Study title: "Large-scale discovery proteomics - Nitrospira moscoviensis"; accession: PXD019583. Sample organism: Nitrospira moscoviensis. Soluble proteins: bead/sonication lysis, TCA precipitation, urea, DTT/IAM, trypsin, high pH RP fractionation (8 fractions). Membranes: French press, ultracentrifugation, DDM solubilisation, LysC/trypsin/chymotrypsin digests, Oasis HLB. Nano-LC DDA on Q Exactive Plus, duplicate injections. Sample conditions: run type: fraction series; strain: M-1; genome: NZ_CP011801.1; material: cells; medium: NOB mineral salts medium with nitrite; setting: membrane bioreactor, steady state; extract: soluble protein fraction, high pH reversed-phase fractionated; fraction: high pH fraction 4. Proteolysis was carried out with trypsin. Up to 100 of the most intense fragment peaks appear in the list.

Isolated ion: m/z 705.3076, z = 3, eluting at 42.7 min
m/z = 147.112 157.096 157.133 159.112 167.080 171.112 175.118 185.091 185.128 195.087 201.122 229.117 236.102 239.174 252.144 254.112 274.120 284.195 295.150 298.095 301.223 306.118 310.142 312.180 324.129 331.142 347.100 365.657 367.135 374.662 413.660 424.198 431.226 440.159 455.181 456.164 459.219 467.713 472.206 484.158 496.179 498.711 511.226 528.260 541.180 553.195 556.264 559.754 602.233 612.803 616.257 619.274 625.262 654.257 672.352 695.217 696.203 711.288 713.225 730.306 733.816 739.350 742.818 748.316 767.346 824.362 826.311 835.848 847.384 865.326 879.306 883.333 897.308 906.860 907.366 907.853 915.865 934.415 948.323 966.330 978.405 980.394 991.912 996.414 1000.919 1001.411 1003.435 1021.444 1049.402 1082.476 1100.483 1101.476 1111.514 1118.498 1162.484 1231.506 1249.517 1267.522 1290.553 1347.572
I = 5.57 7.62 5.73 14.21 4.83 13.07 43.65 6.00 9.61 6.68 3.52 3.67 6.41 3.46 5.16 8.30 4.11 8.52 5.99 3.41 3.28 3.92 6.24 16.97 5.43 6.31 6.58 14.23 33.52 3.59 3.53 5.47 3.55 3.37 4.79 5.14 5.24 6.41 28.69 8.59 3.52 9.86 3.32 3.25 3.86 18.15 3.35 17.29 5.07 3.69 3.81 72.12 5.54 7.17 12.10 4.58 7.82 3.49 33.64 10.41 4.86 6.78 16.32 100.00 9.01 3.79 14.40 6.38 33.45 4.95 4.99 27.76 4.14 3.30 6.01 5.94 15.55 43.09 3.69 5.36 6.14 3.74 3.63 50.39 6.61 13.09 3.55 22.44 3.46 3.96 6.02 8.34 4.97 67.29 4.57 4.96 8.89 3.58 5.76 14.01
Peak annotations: 175.118: y1 +R, 312.180: y2 +H, 472.206: y3 +C[+57.0215], 619.274: y4 +F, 310.142: y4^2+, 748.316: y5 +E, 374.662: y5^2+, 847.384: y6 +V, 424.198: y6^2+, 934.415: y7 +S, 467.713: y7^2+, 1021.444: y8 +S, 511.226: y8^2+, 1118.498: y9 +P, 559.754: y9^2+, 1290.553: y11 +GD, 1347.572: y12 +G, 742.818: y13^2+ +H, 835.848: y15^2+ +GE, 915.865: y16^2+ +C[+57.0215], 1000.919: y18^2+ +GI, 171.112: b2 +LG, 284.195: b3 +I, 767.346: b7, 824.362: b8 +G, 996.414: b10 +GD, 498.711: b10^2+, 1267.522: b13 +PSS, 295.150: y2-NH3, 455.181: y3-NH3, 730.306: y5-H2O, 365.657: y5-H2O^2+, 1003.435: y8-H2O, 1100.483: y9-H2O, 1101.476: y9-NH3, 733.816: y13-H2O^2+, 906.860: y16-H2O^2+, 991.912: y18-H2O^2+, 978.405: b10-H2O, 1162.484: b12-H2O, 1249.517: b13-H2O, 625.262: b13-H2O^2+, 739.350: a7, 157.096: int(PS-CO), 167.080: int(PS-H2O), 185.091: int(PS), 195.087: int(HG), 201.122: int(VE-CO), 229.117: int(VE), 274.120: int(IC[+57.0215]), 298.095: int(C[+57.0215]H), 306.118: int(GEH-H2O), 324.129: int(GEH), 331.142: int(GIC[+57.0215]), 347.100: int(C[+57.0215]GE), 367.135: int(HGGD), 484.158: int(C[+57.0215]GEH), 907.366: y16-H2O^2+ 13C, 1001.411: y18^2+ 13C
Proposed peptide: LGIC[+57.0215]GEHGGDPSSVEFC[+57.0215]HR (99%)
Theoretical neutral mass: 2112.9106 Da
Taxon: Nitrospira moscoviensis
Measured neutral mass: 2112.901 Da
Stretches of unproven order: G5-E6, G9-D10